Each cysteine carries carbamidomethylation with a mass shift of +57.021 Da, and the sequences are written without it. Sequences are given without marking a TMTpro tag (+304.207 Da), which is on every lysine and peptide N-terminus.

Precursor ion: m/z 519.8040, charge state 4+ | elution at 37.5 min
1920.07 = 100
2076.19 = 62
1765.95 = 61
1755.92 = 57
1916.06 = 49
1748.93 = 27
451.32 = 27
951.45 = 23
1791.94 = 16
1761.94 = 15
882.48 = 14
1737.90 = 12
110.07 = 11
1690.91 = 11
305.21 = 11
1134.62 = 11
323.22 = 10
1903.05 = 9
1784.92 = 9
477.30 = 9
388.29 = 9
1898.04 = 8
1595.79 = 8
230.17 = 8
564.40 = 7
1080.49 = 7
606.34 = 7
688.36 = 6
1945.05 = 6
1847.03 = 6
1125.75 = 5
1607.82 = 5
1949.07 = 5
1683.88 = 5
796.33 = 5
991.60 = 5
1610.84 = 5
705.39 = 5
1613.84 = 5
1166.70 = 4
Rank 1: ERDMDELKK
Assignment confidence: 90%
PTMs: only the fixed ones
Mass error: +0.1 ppm
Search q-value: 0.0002
Species: Rattus norvegicus
Measured neutral mass: 2075.187 Da
Order not shown by the fragments: E1-D3, M4-D5, L7-K8
Assignments: 305.21 is whole tag; 451.32 is y1; 688.36 is b3-NH3; 705.39 is b3; 951.45 is b5; 1080.49 is b6; 1125.75 is y4; 2076.19 is precursor

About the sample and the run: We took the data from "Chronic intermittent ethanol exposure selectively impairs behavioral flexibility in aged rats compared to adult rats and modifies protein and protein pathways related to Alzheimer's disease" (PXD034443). Biological source: Rattus norvegicus. Sample conditions: material: hippocampus; time: young adult (8 weeks old at start); tmt mix: ethanol gavage and water gavage rats; fraction: 23. enzyme=trypsin. The data come from Q Exactive HF.